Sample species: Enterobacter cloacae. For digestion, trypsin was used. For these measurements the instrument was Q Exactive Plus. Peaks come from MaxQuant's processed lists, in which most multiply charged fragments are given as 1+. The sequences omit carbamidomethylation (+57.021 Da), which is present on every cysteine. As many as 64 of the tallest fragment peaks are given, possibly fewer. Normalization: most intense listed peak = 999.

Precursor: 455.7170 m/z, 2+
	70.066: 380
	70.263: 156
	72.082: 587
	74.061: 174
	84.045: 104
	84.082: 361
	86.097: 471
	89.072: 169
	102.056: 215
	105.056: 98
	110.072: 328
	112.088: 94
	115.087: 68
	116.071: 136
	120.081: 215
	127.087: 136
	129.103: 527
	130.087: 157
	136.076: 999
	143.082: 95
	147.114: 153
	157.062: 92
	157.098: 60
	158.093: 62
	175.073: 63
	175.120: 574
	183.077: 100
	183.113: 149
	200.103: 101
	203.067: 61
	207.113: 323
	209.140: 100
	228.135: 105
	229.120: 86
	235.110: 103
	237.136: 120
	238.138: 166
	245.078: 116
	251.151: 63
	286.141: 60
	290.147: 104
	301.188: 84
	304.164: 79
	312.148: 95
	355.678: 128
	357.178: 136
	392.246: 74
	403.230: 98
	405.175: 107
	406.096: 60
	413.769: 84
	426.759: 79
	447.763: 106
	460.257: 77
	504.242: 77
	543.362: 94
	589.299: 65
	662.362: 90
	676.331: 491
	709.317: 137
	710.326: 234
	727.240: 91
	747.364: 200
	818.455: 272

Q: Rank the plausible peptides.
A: {"YASADVER": "almost certain, 98%"}

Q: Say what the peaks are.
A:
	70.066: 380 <n/a>
	70.263: 156 <n/a>
	72.082: 587 <V immonium>
	74.061: 174 <n/a>
	84.045: 104 <E-H2O immonium>
	84.082: 361 <n/a>
	86.097: 471 <n/a>
	89.072: 169 <n/a>
	102.056: 215 <E immonium>
	105.056: 98 <n/a>
	110.072: 328 <n/a>
	112.088: 94 <R-NH3 immonium>
	115.087: 68 <n/a>
	116.071: 136 <n/a>
	120.081: 215 <n/a>
	127.087: 136 <n/a>
	129.103: 527 <n/a>
	130.087: 157 <n/a>
	136.076: 999 <Y immonium>
	143.082: 95 <n/a>
	147.114: 153 <n/a>
	157.062: 92 <n/a>
	157.098: 60 <n/a>
	158.093: 62 <y1-NH3>
	175.073: 63 <n/a>
	175.120: 574 <y1>
	183.077: 100 <n/a>
	183.113: 149 <n/a>
	200.103: 101 <n/a>
	203.067: 61 <n/a>
	207.113: 323 <a2>
	209.140: 100 <n/a>
	228.135: 105 <n/a>
	229.120: 86 <n/a>
	235.110: 103 <b2>
	237.136: 120 <n/a>
	238.138: 166 <n/a>
	245.078: 116 <n/a>
	251.151: 63 <n/a>
	286.141: 60 <internal ADV>
	290.147: 104 <n/a>
	301.188: 84 <n/a>
	304.164: 79 <y2>
	312.148: 95 <n/a>
	355.678: 128 <n/a>
	357.178: 136 <n/a>
	392.246: 74 <n/a>
	403.230: 98 <y3>
	405.175: 107 <n/a>
	406.096: 60 <n/a>
	413.769: 84 <n/a>
	426.759: 79 <n/a>
	447.763: 106 <n/a>
	460.257: 77 <n/a>
	504.242: 77 <n/a>
	543.362: 94 <n/a>
	589.299: 65 <y5>
	662.362: 90 <n/a>
	676.331: 491 <y6>
	709.317: 137 <n/a>
	710.326: 234 <n/a>
	727.240: 91 <n/a>
	747.364: 200 <y7>
	818.455: 272 <n/a>

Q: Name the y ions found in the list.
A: y1, y2, y3, y5, y6 and y7.

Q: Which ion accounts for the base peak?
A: m/z 136.076 is assigned as Y immonium, that is, the immonium ion of tyrosine.

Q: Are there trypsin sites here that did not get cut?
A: It has none.